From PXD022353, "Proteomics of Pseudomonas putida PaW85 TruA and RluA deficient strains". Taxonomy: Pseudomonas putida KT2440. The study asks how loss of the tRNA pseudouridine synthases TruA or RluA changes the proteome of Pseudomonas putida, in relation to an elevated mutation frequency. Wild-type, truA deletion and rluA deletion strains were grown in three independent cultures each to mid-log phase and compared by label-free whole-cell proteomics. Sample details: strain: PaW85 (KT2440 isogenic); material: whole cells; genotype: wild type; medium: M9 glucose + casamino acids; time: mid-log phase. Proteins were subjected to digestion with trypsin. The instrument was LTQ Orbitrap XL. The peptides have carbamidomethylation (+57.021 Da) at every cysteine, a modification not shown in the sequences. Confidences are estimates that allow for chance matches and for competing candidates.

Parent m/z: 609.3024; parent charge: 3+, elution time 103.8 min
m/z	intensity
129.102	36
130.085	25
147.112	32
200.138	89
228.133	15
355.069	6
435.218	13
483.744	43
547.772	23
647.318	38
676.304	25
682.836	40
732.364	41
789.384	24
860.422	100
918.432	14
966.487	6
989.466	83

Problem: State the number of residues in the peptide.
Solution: It contains 16 residues.

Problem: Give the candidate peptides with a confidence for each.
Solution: DFARGEIAPHAQAWEK (firm, 99%)

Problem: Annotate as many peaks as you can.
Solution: y1 147.112, y6 732.364, y7^2+ 435.218, y8 966.487, y8^2+ 483.744, b6 676.304, b7 789.384, b8 860.422, b10^2+ 547.772, b12^2+ 647.318, b13^2+ 682.836, y1-H2O 129.102, y1-NH3 130.085

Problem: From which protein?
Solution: 3-sulfinopropanoyl-CoA desulfinase (PP_3492, Q88H69), residues 19 to 34.

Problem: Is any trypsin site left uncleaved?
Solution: 1 altogether: after R4.

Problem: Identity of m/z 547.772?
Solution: The ion b10^2+ gives the peak at m/z 547.772; it corresponds to the first 10 residues (DFARGEIAPH), charge 2+.

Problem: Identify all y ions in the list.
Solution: y1, y6, y7 and y8.